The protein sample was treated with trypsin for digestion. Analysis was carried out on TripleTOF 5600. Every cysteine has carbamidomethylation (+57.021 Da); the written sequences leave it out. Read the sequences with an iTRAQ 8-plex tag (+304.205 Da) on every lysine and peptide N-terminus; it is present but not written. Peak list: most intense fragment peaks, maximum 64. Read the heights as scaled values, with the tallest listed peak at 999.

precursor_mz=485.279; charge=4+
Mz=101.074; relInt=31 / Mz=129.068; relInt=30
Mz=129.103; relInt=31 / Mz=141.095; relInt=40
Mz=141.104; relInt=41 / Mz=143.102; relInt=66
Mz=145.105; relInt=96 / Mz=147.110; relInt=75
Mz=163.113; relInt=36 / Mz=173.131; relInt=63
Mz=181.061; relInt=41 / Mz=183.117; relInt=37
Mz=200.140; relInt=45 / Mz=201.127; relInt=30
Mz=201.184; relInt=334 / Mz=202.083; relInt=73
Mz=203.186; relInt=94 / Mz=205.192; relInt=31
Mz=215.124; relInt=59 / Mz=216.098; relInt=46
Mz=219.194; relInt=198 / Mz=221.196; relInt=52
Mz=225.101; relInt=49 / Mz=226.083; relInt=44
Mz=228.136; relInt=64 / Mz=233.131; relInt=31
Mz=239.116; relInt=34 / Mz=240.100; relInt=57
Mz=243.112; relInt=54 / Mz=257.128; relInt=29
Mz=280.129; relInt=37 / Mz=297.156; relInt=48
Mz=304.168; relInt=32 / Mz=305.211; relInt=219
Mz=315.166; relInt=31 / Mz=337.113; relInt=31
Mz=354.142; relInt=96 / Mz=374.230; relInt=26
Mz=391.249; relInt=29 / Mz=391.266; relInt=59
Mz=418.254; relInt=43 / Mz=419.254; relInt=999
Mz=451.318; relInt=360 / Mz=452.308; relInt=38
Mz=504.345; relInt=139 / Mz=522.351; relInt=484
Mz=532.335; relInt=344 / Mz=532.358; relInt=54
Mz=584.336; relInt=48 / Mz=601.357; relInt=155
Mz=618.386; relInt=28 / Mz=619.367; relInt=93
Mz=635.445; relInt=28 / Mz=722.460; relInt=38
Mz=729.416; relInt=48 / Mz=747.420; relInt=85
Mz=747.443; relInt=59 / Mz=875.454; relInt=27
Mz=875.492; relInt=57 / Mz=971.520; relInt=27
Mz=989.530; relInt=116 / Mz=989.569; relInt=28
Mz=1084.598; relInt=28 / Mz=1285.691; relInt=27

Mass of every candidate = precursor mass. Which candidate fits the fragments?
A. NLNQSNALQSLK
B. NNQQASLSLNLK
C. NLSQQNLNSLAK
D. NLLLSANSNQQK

It is C, NLSQQNLNSLAK. How many b and y ions match? 3 for A, 2 for B, 10 for C and 3 for D.

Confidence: 99%
Annotation: 451.32 = y1; 522.35 = y2; 635.45 = y3; 722.46 = y4; 419.25 = b1; 532.34 = b2; 619.37 = b3; 747.42 = b4; 875.49 = b5; 989.53 = b6; 601.36 = b3-H2O; 729.42 = b4-H2O; 971.52 = b6-H2O; 1084.60 = b7-H2O; 1285.69 = b9-H2O; 391.27 = a1; 504.35 = a2; 202.08 = internal NS; 216.10 = internal SQ; 297.16 = internal LNS-H2O; 315.17 = internal LNS; 305.21 = tag ion